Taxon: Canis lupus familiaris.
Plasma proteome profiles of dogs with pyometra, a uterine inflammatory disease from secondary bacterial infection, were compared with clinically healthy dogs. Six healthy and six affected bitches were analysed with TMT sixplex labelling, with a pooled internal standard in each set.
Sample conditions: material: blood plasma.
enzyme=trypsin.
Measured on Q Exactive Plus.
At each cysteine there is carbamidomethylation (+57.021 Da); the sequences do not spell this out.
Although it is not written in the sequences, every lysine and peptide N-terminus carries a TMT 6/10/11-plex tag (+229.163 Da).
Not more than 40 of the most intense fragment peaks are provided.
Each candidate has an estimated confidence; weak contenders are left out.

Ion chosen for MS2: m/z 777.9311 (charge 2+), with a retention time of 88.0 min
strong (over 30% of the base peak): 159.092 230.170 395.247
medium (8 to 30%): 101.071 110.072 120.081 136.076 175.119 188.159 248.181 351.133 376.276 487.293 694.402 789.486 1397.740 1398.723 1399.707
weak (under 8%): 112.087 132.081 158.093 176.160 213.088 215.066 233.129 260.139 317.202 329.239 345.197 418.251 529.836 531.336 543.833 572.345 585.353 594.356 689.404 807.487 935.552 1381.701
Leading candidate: STLYLQMNSLR (secure)
PTMs: only the fixed ones
Intensity explained: 41%
Bond coverage: 7 of 10
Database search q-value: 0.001
Observed mass: 1553.848 Da
Assigned peaks: 230.170 (tag ion); 175.119 (y1); 136.076 (Imm-Y); 789.486 (b5-H2O); 694.402 (b4); 101.071 (Imm-Q); 317.202 (b1); 112.087 (Imm-R-NH3); 531.336 (b3); 935.552 (b6); 158.093 (y1-NH3); 807.487 (b5); 418.251 (b2)